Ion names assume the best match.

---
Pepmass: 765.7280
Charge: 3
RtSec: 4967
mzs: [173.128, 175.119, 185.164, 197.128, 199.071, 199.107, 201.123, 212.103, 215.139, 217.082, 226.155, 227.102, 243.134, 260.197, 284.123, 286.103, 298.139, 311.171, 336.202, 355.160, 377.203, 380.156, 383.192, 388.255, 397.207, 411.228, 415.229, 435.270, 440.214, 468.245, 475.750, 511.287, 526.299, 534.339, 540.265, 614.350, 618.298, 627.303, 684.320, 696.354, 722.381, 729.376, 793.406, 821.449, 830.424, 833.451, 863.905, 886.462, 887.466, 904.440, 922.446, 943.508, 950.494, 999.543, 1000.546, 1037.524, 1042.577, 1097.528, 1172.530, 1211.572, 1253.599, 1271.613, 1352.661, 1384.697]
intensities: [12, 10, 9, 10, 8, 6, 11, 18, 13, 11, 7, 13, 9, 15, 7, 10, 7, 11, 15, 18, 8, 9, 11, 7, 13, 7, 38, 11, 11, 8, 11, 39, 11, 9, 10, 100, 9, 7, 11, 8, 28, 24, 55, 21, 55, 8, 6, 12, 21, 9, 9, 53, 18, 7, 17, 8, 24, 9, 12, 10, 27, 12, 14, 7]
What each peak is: 197.128 int VP, 199.071 int ES-H2O, 199.107 int PE-CO, 212.103 int PN, 215.139 int IT, 217.082 int ES, 226.155 b2, 227.102 int PE, 260.197 y2, 284.123 int PEG, 311.171 int VPN, 355.160 int PEQ, 383.192 int PEGV, 388.255 y3, 411.228 b8++, 440.214 int PNVE, 468.245 int PEQL, 475.750 b9++, 511.287 b5, 614.350 y5, 618.298 b12-H2O++, 627.303 b12++, 722.381 b7, 729.376 y6, 821.449 b8, 830.424 y7, 943.508 y8, 950.494 b9, 1037.524 b10, 1042.577 y9, 1253.599 b12, 1352.661 b13
Leading candidate: KPEGVPNVESSEVITDPEQLK, almost certain, 99%
Modifications: none | Monoisotopic mass: 2294.1642 Da | Mass error: -0.9 ppm | Explained intensity: 61% | Backbone bonds with an ion: 13 of 20 | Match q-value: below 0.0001 | From protein: Diacylglycerol kinase (DGKA, A0A671YK00) | Residues: 610-630 | Observed mass: 2294.162 Da | Residues the ladder does not order: K1-P2, E3-V5, P6-N7, S11-E12, P17-E18, L20-K21

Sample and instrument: In terms of species, the sample is from Sparus aurata. Protein digestion was performed with trypsin. Note that the instrument was Q Exactive.